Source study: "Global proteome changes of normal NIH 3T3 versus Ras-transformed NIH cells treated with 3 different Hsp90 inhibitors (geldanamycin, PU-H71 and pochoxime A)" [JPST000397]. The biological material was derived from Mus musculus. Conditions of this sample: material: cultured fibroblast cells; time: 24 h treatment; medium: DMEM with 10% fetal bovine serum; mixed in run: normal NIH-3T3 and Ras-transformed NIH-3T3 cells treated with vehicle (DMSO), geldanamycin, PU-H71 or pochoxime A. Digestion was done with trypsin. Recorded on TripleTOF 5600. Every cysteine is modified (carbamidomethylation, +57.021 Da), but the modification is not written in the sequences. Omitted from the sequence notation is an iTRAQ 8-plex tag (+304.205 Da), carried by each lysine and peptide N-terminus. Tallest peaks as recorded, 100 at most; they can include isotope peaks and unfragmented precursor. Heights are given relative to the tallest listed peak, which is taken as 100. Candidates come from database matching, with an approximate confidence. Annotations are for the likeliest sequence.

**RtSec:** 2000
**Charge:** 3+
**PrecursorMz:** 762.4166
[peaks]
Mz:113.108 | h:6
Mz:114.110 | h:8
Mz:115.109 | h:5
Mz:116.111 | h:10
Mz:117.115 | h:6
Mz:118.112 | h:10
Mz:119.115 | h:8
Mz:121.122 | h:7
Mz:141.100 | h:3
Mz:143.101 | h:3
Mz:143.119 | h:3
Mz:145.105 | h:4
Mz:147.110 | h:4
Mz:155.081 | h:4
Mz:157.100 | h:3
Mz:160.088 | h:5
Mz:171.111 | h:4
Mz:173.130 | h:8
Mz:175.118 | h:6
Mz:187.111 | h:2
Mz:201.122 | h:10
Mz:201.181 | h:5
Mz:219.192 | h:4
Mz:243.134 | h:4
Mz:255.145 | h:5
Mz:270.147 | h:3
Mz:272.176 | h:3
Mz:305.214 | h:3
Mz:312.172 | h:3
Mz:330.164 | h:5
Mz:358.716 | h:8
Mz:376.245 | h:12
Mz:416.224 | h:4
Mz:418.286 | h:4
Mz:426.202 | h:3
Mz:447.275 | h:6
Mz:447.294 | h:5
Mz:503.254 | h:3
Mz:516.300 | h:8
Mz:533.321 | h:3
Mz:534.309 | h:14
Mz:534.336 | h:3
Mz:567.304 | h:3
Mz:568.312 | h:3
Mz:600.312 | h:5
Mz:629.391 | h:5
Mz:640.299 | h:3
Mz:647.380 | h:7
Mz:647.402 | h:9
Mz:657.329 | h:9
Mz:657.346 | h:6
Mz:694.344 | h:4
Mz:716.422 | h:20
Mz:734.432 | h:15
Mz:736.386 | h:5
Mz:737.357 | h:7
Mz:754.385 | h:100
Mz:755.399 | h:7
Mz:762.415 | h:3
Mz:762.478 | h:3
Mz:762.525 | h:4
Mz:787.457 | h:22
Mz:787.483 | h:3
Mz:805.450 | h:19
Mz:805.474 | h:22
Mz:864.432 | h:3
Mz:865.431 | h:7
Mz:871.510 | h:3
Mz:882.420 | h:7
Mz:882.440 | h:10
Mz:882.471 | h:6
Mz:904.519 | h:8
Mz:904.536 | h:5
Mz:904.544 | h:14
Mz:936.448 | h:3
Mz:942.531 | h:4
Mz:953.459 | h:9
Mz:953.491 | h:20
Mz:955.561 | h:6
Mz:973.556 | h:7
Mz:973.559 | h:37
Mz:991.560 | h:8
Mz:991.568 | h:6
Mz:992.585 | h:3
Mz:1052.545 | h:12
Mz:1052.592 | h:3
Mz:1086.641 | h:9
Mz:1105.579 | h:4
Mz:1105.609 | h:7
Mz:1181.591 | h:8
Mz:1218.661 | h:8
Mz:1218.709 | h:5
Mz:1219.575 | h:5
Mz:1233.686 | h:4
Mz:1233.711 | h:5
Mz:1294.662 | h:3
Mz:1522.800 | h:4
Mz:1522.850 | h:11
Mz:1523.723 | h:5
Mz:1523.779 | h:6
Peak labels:
tag reporter 113.108
tag reporter 114.110
tag reporter 115.109
tag reporter 116.111
tag reporter 117.115
tag reporter 118.112
tag reporter 119.115
tag reporter 121.122
int. AV-CO 143.119
int. PG 155.081
int. AV 171.111
int. SI-CO 173.130
y1 175.118
int. SI 201.122
int. LE 243.134
y2-NH3 255.145
y2 272.176
tag ion 305.214
y3-NH3 312.172
int. SLE 330.164
b1 376.245
y4 416.224
b2 447.294
y5 503.254
b3-H2O 516.300
b3 534.309
y6 600.312
b4-H2O 629.391
y7-NH3 640.299
b4 647.402
y7 657.329
b5-H2O 716.422
b5 734.432
y8-H2O 736.386
y8-NH3 737.357
y8 754.385
precursor+++ 762.415
b6-H2O 787.457
b6 805.474
y9-H2O 864.432
y9-NH3 865.431
y9 882.440
b7 904.544
y10-NH3 936.448
y10 953.491
b8-H2O 973.559
b8 991.568
y11 1052.545
b9-H2O 1086.641
y12 1181.591
b10 1233.711
y13 1294.662
Likeliest peptide: AASISAVSLEVAQPGPSSGPR
Estimated confidence: almost certain, 99%
Competing matches: nothing close
Matched intensity: 68%; Taxon: Mus musculus; Precursor neutral mass: 2284.228 Da; Order not fixed by the main ion series: S18-G19